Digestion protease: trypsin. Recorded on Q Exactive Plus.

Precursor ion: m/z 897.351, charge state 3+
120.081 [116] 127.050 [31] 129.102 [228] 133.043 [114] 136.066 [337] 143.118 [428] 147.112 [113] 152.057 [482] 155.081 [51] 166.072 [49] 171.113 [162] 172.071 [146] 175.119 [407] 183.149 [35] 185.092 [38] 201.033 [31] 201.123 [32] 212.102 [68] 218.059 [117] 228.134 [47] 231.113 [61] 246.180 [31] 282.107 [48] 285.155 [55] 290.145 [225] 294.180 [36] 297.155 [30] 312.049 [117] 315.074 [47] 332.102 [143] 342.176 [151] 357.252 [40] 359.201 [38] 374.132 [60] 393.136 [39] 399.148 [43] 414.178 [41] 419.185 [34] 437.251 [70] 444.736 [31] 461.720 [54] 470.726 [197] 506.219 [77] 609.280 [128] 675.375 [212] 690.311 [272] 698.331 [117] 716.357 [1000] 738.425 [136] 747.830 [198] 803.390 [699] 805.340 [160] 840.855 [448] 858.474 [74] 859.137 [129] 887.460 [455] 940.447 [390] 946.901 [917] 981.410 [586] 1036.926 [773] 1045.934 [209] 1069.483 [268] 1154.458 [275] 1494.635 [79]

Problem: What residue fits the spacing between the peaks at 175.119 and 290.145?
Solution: The gap amounts to 115.026; the matching residue is aspartate (D) at residue mass 115.027.

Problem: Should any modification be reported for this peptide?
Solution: Yes, this peptide has carbamidomethylation on C5 and phosphorylation on S7.

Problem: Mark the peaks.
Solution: {"175.119": "y1 +R", "290.145": "y2 +D", "419.185": "y3 +E", "506.219": "y4 +S", "716.357": "y6 +PL", "803.390": "y7 +S", "940.447": "y8 +H", "470.726": "y8^2", "1069.483": "y9 +E", "690.311": "y11^2 +YF", "1494.635": "y12 +D", "747.830": "y12^2", "805.340": "y13^2 +D", "840.855": "y14^2 +A", "946.901": "y16^2 +PD", "171.113": "b2 +GL", "285.155": "b3 +N", "342.176": "b4 +G", "461.720": "y8-H2O^2", "981.410": "y17-H3PO4^2", "1045.934": "y18-H3PO4^2", "1154.458": "y20-H3PO4^2", "143.118": "a2", "172.071": "internal NG", "185.092": "internal SP", "201.123": "internal LS", "218.059": "internal GC(+57.02)", "228.134": "internal LN", "332.102": "internal NGC(+57.02)", "399.148": "internal PDAD", "414.178": "internal FEH", "120.081": "imm F", "133.043": "imm C(cam)"}

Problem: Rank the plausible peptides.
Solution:
1) GLNGC(+57.02)ES(+79.97)PDADDYFEHSPLSEDR (0.99)

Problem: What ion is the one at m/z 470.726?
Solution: It is y8^2 at m/z 470.726: the last 8 residues (HSPLSEDR), charge 2+.